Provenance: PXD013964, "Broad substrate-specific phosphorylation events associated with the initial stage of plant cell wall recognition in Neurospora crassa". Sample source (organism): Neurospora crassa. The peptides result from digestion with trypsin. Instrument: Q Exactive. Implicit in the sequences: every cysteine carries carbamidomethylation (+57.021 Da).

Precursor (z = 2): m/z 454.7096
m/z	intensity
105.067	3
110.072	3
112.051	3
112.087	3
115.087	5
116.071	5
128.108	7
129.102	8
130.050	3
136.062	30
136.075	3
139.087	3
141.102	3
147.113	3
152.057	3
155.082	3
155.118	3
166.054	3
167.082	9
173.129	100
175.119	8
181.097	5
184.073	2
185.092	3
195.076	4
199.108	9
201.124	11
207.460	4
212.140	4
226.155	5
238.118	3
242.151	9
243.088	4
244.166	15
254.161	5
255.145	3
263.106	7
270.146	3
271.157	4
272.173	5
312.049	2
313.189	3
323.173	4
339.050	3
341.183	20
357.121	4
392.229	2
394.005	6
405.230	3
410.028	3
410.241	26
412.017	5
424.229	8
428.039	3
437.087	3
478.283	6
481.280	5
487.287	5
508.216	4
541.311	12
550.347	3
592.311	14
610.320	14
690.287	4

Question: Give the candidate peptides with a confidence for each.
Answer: SIEAPS(ph)PK
Probability correct: 0.99

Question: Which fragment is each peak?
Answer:
173.129,a2
410.241,y4-H3PO4
244.166,y2
610.320,y6-H3PO4
201.124,b2
129.102,y1-H2O
226.155,y2-H2O
481.280,y5-H3PO4
508.216,y4
690.287,y6-H2O
313.189,y3-H3PO4
147.113,y1

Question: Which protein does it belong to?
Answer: E3 ubiquitin-protein ligase UBR1-like winged-helix domain-containing protein (NCU02609, V5IP88), residues 478 to 485.